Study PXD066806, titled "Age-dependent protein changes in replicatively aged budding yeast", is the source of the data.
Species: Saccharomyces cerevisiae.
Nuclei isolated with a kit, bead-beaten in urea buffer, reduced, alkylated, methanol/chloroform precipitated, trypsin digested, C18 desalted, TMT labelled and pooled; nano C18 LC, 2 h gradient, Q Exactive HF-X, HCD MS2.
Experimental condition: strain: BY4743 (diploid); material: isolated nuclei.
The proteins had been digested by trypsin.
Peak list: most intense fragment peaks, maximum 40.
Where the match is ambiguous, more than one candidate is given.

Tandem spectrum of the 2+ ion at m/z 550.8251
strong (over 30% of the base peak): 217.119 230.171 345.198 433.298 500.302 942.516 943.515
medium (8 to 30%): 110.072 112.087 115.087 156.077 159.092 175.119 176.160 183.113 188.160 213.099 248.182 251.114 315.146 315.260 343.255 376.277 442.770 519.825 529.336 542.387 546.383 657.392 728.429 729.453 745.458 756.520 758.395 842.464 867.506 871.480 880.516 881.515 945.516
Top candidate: (tmt)-LWQARPT
Assignment confidence: 95%
Alternatives: none
Modified residues: a TMT 6/10/11-plex tag on the N-terminus
Intensity explained: 40%
Bond coverage: 5 of 6
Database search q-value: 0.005
Protein: Glycogen phosphorylase (GPH1, P06738)
Position in protein: 302-308
Measured neutral mass: 1099.636 Da
Order not shown by the fragments: P6-T7
Annotation: y2+ = 217.119, y6+ = 758.395, b1+ = 343.255, b2+ = 529.336, b3+ = 657.392, b4+ = 728.429, b5++ = 442.770, b5-NH3+ = 867.506, a1+ = 315.260, immonium R-NH3 = 112.087, immonium W = 159.092, tag ion = 230.171